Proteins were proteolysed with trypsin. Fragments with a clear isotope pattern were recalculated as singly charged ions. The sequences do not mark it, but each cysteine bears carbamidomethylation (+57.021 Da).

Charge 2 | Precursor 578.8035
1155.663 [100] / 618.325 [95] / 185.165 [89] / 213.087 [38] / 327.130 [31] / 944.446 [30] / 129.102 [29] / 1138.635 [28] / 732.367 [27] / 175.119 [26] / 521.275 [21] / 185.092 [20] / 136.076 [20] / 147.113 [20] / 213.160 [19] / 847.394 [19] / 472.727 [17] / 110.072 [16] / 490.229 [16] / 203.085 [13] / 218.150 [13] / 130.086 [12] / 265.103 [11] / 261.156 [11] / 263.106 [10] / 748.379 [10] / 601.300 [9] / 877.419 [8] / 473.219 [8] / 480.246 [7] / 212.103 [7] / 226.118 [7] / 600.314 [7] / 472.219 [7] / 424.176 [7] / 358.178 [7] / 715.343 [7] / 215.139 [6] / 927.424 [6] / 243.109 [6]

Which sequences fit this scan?
IVPDNPPYNK
Assignment confidence: 0.99

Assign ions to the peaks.
129.102 = y1-H2O | 130.086 = y1-NH3 | 136.076 = imm Y | 147.113 = y1 | 185.092 = PD-CO internal | 185.165 = a2 | 212.103 = NP internal | 213.087 = PD internal | 213.160 = b2 | 261.156 = y2 | 327.130 = PDN internal | 358.178 = y6-NH3++ | 472.219 = NPPY internal | 472.727 = y8++ | 521.275 = y4 | 601.300 = y5-NH3 | 618.325 = y5 | 715.343 = y6-NH3 | 732.367 = y6 | 847.394 = y7 | 927.424 = y8-NH3 | 944.446 = y8

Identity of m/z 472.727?
At m/z 472.727: y8++, corresponding to the last 8 residues (PDNPPYNK), charge 2+.

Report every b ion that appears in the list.
b2.

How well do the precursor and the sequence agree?
Theoretical m/z 578.8035; mass error 0.0 ppm.